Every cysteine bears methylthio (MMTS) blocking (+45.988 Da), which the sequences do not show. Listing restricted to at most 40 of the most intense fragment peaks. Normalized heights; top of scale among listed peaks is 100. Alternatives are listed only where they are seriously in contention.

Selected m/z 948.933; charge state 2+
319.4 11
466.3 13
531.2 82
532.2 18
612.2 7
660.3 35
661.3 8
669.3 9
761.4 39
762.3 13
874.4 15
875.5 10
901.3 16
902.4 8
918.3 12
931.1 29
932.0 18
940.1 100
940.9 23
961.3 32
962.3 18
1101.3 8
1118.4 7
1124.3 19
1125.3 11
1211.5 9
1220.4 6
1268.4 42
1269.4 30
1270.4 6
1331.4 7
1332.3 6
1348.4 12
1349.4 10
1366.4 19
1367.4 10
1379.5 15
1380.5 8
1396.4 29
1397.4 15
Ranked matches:
1) QGDTVQGSYSLTEPDGSR - 99%
Bonds covered: 10 of 17
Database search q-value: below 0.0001
Source protein: Cuticle protein (BEMITA_LOCUS4199, A0A9P0A5W6)
Protein positions: 184-201
Residues the ladder does not order: Q1-V5, P14-D15, G16-R18
Explained peaks:
319.4 11 y3
466.3 13 ?
531.2 82 y5
532.2 18 y5 isotope
612.2 7 b6-NH3
660.3 35 y6
661.3 8 y6 isotope
669.3 9 b7-NH3
761.4 39 y7
762.3 13 y7 isotope
874.4 15 y8
875.5 10 y8 isotope
901.3 16 ?
902.4 8 ?
918.3 12 b9-H2O
931.1 29 ?
932.0 18 ?
940.1 100 precursor-H2O++
940.9 23 ?
961.3 32 y9
962.3 18 y9 isotope
1101.3 8 ?
1118.4 7 b11-H2O
1124.3 19 y10
1125.3 11 y10 isotope
1211.5 9 y11
1220.4 6 b12-NH3
1268.4 42 y12
1269.4 30 y12 isotope
1270.4 6 ?
1331.4 7 ?
1332.3 6 ?
1348.4 12 b13-H2O
1349.4 10 b13-H2O isotope
1366.4 19 b13
1367.4 10 b13 isotope
1379.5 15 y13-NH3
1380.5 8 y13-NH3 isotope
1396.4 29 y13
1397.4 15 y13 isotope

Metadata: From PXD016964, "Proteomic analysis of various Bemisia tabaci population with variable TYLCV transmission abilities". Sample organism: Bemisia tabaci. Recorded for this sample: material: whole adult insects; medium: cotton seedlings. Proteolysis: trypsin. These spectra were measured on LTQ Orbitrap Velos. MS2 resolution: low (0.5 m/z tolerance).